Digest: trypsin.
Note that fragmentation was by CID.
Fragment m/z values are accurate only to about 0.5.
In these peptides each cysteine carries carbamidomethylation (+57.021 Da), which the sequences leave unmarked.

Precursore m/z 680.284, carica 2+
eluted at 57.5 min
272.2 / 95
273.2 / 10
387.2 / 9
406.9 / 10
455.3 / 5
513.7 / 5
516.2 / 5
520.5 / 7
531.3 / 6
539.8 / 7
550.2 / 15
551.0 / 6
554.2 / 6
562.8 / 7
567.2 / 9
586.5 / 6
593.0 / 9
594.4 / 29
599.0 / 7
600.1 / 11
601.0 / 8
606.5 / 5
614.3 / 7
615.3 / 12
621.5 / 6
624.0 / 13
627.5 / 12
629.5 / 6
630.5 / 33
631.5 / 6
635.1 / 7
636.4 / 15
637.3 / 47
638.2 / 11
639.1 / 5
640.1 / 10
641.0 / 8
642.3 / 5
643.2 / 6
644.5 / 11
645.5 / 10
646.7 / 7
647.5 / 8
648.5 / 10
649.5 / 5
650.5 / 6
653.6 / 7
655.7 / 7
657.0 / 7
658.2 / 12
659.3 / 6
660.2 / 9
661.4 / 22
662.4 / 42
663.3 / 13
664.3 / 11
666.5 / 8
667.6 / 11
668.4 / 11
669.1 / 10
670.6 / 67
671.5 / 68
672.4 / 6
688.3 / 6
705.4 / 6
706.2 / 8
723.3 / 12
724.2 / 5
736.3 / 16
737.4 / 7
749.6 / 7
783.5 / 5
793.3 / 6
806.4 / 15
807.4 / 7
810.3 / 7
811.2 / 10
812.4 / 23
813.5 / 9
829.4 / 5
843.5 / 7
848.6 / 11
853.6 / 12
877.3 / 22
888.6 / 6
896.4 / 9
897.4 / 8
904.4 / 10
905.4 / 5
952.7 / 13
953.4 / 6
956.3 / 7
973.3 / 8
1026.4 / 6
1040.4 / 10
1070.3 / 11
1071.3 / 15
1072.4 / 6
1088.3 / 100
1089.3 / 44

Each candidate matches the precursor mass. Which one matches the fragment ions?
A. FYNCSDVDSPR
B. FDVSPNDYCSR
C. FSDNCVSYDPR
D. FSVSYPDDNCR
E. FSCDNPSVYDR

Which one? C, FSDNCVSYDPR. Count the b and y ions that match: 5 for A, 2 for B, 13 for C, 4 for D and 6 for E.

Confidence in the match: 99%
Fragment matches: 272.2: y2, 387.2: y3, 550.2: y4, 551.0: y4 isotope, 624.0: b5, 637.3: y5, 638.2: y5 isotope, 671.5: p-H2O 2+, 705.4: b6-H2O, 706.2: b6-NH3, 723.3: b6, 724.2: b6 isotope, 736.3: y6, 737.4: y6 isotope, 793.3: b7-NH3, 810.3: b7, 896.4: y7, 956.3: b8-NH3, 973.3: b8, 1070.3: b9-H2O, 1071.3: b9-NH3, 1072.4: b9-NH3 isotope, 1088.3: b9, 1089.3: b9 isotope